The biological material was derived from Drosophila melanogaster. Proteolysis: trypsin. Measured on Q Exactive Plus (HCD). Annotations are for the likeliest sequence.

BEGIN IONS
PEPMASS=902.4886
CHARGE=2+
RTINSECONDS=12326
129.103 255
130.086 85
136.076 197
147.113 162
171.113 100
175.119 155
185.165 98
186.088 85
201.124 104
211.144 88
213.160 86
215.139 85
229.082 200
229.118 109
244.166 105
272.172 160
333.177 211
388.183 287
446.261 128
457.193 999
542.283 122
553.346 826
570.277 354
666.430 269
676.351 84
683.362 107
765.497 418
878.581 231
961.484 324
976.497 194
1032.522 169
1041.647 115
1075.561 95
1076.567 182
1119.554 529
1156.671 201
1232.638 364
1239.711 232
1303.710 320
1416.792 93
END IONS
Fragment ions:
553.346 y5
765.497 y7
1303.710 y11
388.183 b4
666.430 y6
1239.711 y11-CH4SO
878.581 y8
1156.671 y10
136.076 immonium Y
272.172 y2
175.119 y1
1041.647 y9
1416.792 y12
Best hit: TTNAIM[Oxidation]DYIVLPALPR [99%]
Modified residues: oxidation on M6
Elemental formula: C81H134N20O24S
Monoisotopic mass: 1802.9601 Da
Intensity explained: 39%
Precursor neutral mass: 1802.963 Da
Stretches of unproven order: T1-A4, P12-L14